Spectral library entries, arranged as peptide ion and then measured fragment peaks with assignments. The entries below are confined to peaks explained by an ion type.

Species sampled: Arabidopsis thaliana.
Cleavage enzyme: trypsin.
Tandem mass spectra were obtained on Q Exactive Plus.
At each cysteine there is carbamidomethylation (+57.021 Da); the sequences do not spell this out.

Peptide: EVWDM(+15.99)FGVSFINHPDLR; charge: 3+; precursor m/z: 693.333
102.0553: 11 <a1>
110.0708: 18 <immonium H>
120.0799: 43 <immonium F>
159.0915: 100 <immonium W>
175.1189: 21 <y1>
201.1218: 64 <a2>
211.1054: 7 <b2-H2O>
229.1180: 20 <b2>
263.0694: 12 <internal-DM(+15.99)>
288.2007: 93 <y2>
295.1074: 6 <internal-M(+15.99)F>
302.1098: 11 <internal-WD>
397.1790: 6 <b3-H2O>
449.1423: 11 <internal-WDM(+15.99)>
500.2823: 44 <y4>
512.2081: 11 <b4-H2O>
549.7867: 8 <y9++>
627.8256: 10 <y11++>
637.3315: 15 <y5>
701.3709: 9 <y12++>
751.3783: 24 <y6>
832.3868: 6 <y14++>
864.4606: 11 <y7>
1011.5399: 9 <y8>
1098.5577: 22 <y9>
Certainty: 0.99

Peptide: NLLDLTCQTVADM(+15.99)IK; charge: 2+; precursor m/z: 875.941
129.1012: 66 <y1-H2O>
130.0864: 20 <y1-NH3>
147.1119: 40 <y1>
200.1382: 100 <a2>
228.1341: 72 <b2>
341.2135: 37 <b3>
407.2323: 13 <y3>
456.2431: 32 <b4>
522.2642: 15 <y4>
593.2958: 29 <y5>
793.4073: 15 <y7>
866.9214: 39 <prec-H2O++>
1017.5012: 24 <y9-CH4SO>
1118.5436: 16 <y10-CH4SO>
1182.5654: 25 <y10>
Certainty: 0.99

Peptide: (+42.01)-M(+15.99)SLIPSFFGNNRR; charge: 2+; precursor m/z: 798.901
120.0801: 28 <immonium F>
175.1189: 44 <y1>
190.0531: 37 <b1>
259.0718: 22 <b2-H2O>
277.0830: 54 <b2>
362.1714: 23 <a3>
372.1546: 71 <b3-H2O>
382.2089: 21 <y6++>
390.1692: 71 <b3>
547.7736: 49 <y9++>
559.3128: 60 <y4>
1077.5176: 100 <y9-NH3>
1094.5637: 79 <y9>
Certainty: 0.99

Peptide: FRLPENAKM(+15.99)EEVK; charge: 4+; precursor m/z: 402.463
102.0553: 15 <immonium E>
120.0803: 79 <immonium F>
129.1026: 100 <y1-H2O>
130.0864: 37 <y1-NH3>
147.1120: 57 <y1>
246.1833: 31 <y2>
287.1510: 49 <b2-NH3>
304.1748: 73 <b2>
357.2114: 9 <y3-H2O>
375.2293: 11 <y3>
389.2669: 27 <a3>
390.2008: 5 <y6++>
417.2603: 96 <b3>
425.7142: 7 <y7++>
504.2669: 8 <y4>
587.3010: 16 <y5-CH4SO>
643.3456: 13 <b5>
651.2994: 13 <y5>
715.3941: 9 <y6-CH4SO>
779.3948: 6 <y6>
Certainty: 0.99